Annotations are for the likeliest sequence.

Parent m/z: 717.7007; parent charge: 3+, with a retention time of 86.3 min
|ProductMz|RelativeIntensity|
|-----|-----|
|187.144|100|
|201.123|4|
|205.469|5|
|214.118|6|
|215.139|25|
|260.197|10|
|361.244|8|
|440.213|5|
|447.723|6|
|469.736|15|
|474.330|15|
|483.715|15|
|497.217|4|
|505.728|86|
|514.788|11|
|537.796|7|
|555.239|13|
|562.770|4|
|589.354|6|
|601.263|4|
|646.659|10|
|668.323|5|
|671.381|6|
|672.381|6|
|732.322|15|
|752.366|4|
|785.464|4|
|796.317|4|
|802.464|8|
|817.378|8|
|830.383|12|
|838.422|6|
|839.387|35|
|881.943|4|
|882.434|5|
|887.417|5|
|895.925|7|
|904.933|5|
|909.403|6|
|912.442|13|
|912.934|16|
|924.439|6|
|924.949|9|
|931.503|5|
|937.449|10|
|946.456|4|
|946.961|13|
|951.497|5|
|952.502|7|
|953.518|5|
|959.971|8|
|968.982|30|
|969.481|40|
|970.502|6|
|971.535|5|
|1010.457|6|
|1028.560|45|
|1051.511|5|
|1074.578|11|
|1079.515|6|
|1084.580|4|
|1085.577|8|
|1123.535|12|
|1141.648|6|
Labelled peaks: 260.197 = y2, 361.244 = y3, 474.330 = y4, 589.354 = y5, 802.464 = y7, 931.503 = y8, 1028.560 = y9, 514.788 = y9++, 1141.648 = y10, 912.442 = y16++, 968.982 = y17++, 215.139 = b2, 1010.457 = b9, 1123.535 = b10, 959.971 = y17-H2O++, 187.144 = a2, 440.213 = internal PENV, 555.239 = internal PENVD, 668.323 = internal PENVDI, 969.481 = y17++ isotope
Best hit: TILSNQTVDIPENVDITLK with a calcium ion in place of two protons (+37.947 Da); the site is not settled
Confidence: 90%
Competing matches: none
Protein: Large ribosomal subunit protein uL6 (RPL9, P32969)
Protein positions: 3-21
Precursor neutral mass: 2150.080 Da

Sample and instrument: Derived from Homo sapiens. Cleavage enzyme: trypsin. Instrument used: Q Exactive HF. Fragmentation used: HCD.